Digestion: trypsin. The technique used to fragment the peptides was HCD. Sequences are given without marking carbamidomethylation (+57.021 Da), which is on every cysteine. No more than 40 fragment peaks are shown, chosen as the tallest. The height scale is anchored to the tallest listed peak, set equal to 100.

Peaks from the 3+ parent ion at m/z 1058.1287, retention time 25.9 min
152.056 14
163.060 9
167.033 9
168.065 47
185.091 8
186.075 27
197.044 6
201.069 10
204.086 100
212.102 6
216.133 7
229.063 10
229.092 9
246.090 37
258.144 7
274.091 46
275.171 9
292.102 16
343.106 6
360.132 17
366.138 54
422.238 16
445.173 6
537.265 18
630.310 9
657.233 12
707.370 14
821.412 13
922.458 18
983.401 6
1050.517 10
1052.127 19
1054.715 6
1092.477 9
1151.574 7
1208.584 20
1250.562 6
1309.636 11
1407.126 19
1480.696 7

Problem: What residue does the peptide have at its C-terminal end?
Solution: The residue is lysine (K).

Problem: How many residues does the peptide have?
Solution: Its length is 30 residues.

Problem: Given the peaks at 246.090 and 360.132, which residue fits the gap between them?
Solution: The residue mass of asparagine (N) is 114.043, which matches the gap of 114.042.

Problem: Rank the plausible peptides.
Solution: MNNPSETSKPSMESGDGNTGTQTNGLDFQK
Certainty: very strong, 99%
Competing matches: none in contention

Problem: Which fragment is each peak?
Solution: 275.171 is y2, 422.238 is y3, 537.265 is y4, 707.370 is y6, 821.412 is y7, 922.458 is y8, 1050.517 is y9, 1151.574 is y10, 1208.584 is y11, 1309.636 is y12, 1480.696 is y14, 1092.477 is y21²⁺, 1250.562 is y24²⁺, 1407.126 is y27²⁺, 246.090 is b2, 360.132 is b3, 258.144 is y2-NH3, 229.063 is b2-NH3, 343.106 is b3-NH3, 1052.127 is precursor-H2O³⁺, 185.091 is PS internal, 212.102 is NP internal, 216.133 is SK internal, 229.092 is NN internal, 445.173 is PSME internal, 630.310 is PSETSK internal

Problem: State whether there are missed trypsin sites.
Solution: Zero missed sites.

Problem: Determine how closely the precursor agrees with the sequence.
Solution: theoretical_mz=1058.1313; error=-2.5 ppm.